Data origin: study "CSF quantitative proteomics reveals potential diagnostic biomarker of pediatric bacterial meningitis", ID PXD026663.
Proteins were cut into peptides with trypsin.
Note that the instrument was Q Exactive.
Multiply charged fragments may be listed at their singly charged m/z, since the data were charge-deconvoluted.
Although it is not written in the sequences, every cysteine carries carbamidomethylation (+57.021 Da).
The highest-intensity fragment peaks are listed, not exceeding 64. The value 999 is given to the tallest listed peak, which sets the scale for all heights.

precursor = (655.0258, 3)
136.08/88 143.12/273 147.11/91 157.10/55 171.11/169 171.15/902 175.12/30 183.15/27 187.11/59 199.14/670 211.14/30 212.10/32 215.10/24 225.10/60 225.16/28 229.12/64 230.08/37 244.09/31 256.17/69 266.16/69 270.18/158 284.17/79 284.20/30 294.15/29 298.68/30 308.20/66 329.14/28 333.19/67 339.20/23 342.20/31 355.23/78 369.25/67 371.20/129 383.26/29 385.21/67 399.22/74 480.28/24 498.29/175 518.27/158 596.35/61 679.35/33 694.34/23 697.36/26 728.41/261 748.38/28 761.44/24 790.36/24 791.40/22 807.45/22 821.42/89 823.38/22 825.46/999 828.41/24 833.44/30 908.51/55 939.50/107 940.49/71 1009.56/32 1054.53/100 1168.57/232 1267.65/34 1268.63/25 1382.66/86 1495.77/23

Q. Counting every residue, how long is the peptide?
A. The peptide has 18 residues.

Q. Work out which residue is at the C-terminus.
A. That is lysine (K).

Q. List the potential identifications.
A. VVVGILDVNDNPPIFSHK
Reliability: very high, 99%
Other contenders: nothing close

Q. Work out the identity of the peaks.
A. 825.46 = y(7), 171.15 = a(2), 199.14 = b(2), 143.12 = int. GI-CO, 728.41 = y(6), 1168.57 = y(10), 171.11 = int. GI, 518.27 = y(4), 270.18 = int. VGI, 371.20 = y(3), 939.50 = y(8), 1054.53 = y(9), 147.11 = y(1), 1382.66 = y(12), 284.17 = y(2), 355.23 = b(4), 399.22 = int. GILD, 256.17 = int. VVG, 266.16 = y(2)-H2O, 369.25 = int. VVGI, 308.20 = int. PPI, 229.12 = int. LD, 225.10 = int. SH, 187.11 = int. DV-CO, 157.10 = int. VG, 230.08 = int. ND, 1267.65 = y(11), 679.35 = int. PPIFSH, 212.10 = int. NP, 342.20 = int. ILD, 284.20 = int. GIL, 211.14 = int. PI, 383.26 = int. VGIL, 748.38 = y(13) 2+, 329.14 = int. DVN, 183.15 = int. PI-CO, 215.10 = int. DV, 807.45 = y(7)-H2O

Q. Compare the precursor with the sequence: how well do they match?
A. The calculated m/z comes out at 655.0264, for an error of -1.0 ppm.